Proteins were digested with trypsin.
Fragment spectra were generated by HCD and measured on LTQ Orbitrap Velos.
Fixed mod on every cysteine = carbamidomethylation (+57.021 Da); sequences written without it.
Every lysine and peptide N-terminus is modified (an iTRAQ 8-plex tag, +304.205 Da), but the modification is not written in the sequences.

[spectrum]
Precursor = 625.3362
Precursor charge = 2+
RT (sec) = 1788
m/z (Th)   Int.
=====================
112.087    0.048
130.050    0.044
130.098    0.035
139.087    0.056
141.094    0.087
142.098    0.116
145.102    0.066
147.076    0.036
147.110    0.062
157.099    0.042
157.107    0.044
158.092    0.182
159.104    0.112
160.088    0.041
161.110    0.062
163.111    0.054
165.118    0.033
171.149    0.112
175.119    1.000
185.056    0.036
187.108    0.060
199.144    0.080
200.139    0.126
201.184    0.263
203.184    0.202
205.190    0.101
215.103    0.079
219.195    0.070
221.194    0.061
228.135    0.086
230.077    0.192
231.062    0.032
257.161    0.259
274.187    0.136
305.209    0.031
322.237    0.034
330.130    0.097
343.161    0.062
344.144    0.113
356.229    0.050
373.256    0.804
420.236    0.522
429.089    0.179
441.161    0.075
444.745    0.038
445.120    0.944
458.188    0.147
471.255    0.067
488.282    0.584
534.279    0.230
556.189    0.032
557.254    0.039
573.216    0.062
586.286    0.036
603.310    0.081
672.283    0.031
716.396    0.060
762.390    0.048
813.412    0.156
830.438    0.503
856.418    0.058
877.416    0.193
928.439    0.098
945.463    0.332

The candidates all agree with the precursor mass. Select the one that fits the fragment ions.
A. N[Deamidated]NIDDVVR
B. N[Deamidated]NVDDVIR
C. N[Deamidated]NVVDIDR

The peptide is N[Deamidated]NIDDVVR (A). A count of matched b and y ions gives 11 for A, 5 for B and 5 for C.

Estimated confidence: confident
Interpreted peaks: 175.119: y1 +R; 274.187: y2 +V; 373.256: y3 +V; 488.282: y4 +D; 603.310: y5 +D; 716.396: y6 +I; 830.438: y7 +N; 420.236: b1 +N[Deamidated]; 534.279: b2 +N; 762.390: b4 +ID; 877.416: b5 +D; 157.107: y1-H2O; 158.092: y1-NH3; 257.161: y2-NH3; 356.229: y3-NH3; 471.255: y4-NH3; 586.286: y5-NH3; 813.412: y7-NH3; 171.149: int. VV-CO; 187.108: int. DV-CO; 199.144: int. VV; 200.139: int. NI-CO; 215.103: int. DV; 228.135: int. NI; 231.062: int. DD; 330.130: int. DDV; 343.161: int. NID; 344.144: int. IDD; 458.188: int. NIDD; 112.087: imm R-NH3; 305.209: tag ion